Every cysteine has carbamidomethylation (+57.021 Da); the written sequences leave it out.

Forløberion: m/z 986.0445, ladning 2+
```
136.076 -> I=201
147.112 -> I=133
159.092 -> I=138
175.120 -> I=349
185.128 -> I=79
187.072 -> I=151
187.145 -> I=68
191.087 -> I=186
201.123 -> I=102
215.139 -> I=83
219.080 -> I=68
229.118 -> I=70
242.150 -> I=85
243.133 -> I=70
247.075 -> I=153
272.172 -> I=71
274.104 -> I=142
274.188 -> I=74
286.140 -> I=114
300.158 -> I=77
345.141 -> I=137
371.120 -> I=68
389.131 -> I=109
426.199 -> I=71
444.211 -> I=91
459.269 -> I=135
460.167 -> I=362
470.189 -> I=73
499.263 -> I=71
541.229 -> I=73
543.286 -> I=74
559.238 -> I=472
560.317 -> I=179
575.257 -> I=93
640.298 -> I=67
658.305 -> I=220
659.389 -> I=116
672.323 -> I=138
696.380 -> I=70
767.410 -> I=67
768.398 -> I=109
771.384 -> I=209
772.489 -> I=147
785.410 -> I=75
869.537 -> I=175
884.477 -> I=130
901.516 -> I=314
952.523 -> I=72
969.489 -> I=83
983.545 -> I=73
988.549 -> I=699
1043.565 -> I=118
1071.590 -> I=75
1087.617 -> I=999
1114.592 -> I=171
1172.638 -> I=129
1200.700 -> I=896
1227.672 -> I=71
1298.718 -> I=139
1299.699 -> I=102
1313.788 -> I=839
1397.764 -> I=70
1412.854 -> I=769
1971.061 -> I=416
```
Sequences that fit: {"DASDAVVLIVSELVTNAVR": "99%"}
Theoretical neutral mass: 1970.0684 Da
Explained intensity: 67%
Backbone bonds with an ion: 15 of 18
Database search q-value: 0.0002
From protein: Histidine kinase-, DNA gyrase B-, and HSP90-like ATPase (SRIMR7_39310, A0ABY3ZEL6)
Protein positions: 48-66
Measured neutral mass: 1970.074 Da
Annotation:
ion	m/z
y1	175.120
b2	187.072
internal-VT	201.123
internal-EL-CO	215.139
internal-EL	243.133
b3	274.104
y2	274.188
internal-DAV	286.140
internal-ASDA	345.141
b4-H2O	371.120
b4	389.131
y4	459.269
b5	460.167
b6-H2O	541.229
y5-NH3	543.286
b6	559.238
y5	560.317
b7-H2O	640.298
b7	658.305
y6	659.389
b8	771.384
b9	884.477
y8	901.516
b10	983.545
y9	988.549
y10	1087.617
y11	1200.700
y12	1313.788
y13	1412.854

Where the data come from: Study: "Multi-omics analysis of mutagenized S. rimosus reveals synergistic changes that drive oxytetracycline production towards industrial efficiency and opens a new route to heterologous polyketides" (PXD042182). The biological material was derived from Streptomyces rimosus subsp. rimosus. Sample conditions: material: cells. Peptides were produced with trypsin as the protease. The mass spectrometer was Q Exactive HF. Charge deconvolution was applied to those fragments whose charge was readable.